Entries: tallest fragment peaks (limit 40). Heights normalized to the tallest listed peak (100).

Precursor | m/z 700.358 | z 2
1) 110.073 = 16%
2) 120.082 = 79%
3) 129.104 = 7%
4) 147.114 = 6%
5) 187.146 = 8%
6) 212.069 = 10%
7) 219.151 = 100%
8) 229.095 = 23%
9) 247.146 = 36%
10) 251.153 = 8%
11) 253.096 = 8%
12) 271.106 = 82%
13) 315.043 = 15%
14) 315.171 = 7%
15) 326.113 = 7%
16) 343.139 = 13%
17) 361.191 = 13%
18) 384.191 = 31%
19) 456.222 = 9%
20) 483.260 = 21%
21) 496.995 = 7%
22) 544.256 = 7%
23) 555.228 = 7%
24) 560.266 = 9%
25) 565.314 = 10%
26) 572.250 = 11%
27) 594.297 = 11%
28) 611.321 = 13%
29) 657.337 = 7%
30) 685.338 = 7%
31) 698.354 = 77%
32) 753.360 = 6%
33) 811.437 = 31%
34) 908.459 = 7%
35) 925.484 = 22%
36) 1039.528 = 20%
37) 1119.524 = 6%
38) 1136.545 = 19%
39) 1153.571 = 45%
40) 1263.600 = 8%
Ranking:
#1 FVNNNLSQVIHD (prob. 99%)
Chemical formula: C61H94N18O20 | Calculated monoisotopic mass: 1398.6892 Da | Backbone bonds with an ion: 9 of 11 | Protein: Disintegrin and metalloproteinase domain-containing protein 30 (ADAM30, Q9UKF2) | Species: Homo sapiens | Order not shown by the fragments: F1-V2, H11-D12
Assignments:
ion	m/z
Imm-H	110.073
Imm-F	120.082
a2	219.151
internal NN	229.095
b2	247.146
internal IH	251.153
y2-H2O	253.096
y2	271.106
internal NLS	315.171
internal NNN	343.139
b3	361.191
y3	384.191
internal NNNL	456.222
y4	483.260
b5-NH3	572.250
y5-NH3	594.297
y5	611.321
b6-NH3	685.338
y6	698.354
y7	811.437
y8-NH3	908.459
y8	925.484
y9	1039.528
y10-NH3	1136.545
y10	1153.571

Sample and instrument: This sample is of Homo sapiens origin. For these spectra the fragmentation method was HCD.